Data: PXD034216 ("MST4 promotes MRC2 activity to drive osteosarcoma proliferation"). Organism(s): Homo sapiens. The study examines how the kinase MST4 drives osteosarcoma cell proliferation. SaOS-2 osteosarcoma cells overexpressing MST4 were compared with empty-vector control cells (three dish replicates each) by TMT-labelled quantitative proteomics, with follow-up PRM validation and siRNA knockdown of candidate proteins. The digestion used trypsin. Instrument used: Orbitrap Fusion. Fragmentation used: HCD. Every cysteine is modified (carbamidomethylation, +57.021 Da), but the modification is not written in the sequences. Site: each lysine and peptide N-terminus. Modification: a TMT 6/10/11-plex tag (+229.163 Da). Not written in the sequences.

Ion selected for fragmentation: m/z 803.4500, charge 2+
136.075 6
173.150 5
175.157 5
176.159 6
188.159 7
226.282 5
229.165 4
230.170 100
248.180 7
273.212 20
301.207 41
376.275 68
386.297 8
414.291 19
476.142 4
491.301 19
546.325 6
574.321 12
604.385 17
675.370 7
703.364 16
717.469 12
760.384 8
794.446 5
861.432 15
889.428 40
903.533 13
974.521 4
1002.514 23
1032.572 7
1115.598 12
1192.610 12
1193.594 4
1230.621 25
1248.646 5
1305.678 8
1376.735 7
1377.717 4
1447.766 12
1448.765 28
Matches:
- ALCEGEIIDK	secure
Modified residues: only the fixed ones | Theoretical neutral mass: 1604.8849 Da | Bonds covered: 9 of 9 | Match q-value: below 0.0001 | Order not shown by the fragments: none
Peak labels:
376.275 y_1+
491.301 y_2+
604.385 y_3+
717.469 y_4+
903.533 y_6+
1032.572 y_7+
1192.610 y_8+
1305.678 y_9+
301.207 b_1+
414.291 b_2+
574.321 b_3+
703.364 b_4+
760.384 b_5+
889.428 b_6+
1002.514 b_7+
1115.598 b_8+
1230.621 b_9+
273.212 a_1+
386.297 a_2+
546.325 a_3+
675.370 a_4+
861.432 a_6+
974.521 a_7+
794.446 prec-H2O++
476.142 internal CEGE
230.170 cleaved tag